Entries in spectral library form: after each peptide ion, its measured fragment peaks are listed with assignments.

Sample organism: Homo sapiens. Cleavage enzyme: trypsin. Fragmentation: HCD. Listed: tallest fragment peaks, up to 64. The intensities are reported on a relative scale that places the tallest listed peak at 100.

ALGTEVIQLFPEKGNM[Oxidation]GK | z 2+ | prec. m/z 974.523
113.294/8.1
114.524/7.1
157.132/8.7 (a2)
157.577/7.0
185.130/7.6 (b2)
200.679/7.1
210.447/7.2
218.846/8.1
228.132/8.4
229.172/7.5
231.100/7.7 (int(TE))
242.150/14.3 (b3)
242.337/9.3
278.054/7.2
288.119/9.0 (int(GTE))
303.295/7.3
313.537/13.4
322.280/7.5
325.186/17.5 (b4-H2O)
355.196/15.9 (int(PEK))
387.188/16.5 (int(GTEV))
401.371/8.0
454.230/17.0 (b5-H2O)
472.243/20.0 (b5)
495.314/8.6
500.274/7.4
500.838/7.3
509.769/7.2
510.005/7.8
522.230/7.8 (y5)
543.323/23.1
553.302/29.4 (b6-H2O)
571.307/51.8 (b6)
642.511/7.3
650.337/17.8 (y6)
684.400/17.9 (b7)
812.438/32.9 (b8)
819.315/12.4
864.429/11.8 (b16-NH3^2)
864.844/8.5
876.422/100.0 (y8)
877.442/27.9
925.552/19.5 (b9)
942.527/13.9
943.041/16.0
959.519/21.5
1023.494/64.6 (y9)
1024.521/18.8
1072.624/16.1 (b10)
1136.580/41.6 (y10)
1137.605/17.7
1183.659/15.2
1200.672/18.4
1247.651/18.0
1264.624/46.5 (y11)
1265.690/22.5
1313.747/17.2
1377.726/56.3 (y12)
1378.469/9.9
1425.191/12.4
1476.835/13.7
1477.864/15.2
1790.275/12.0
1836.780/9.4
ID confidence: 90%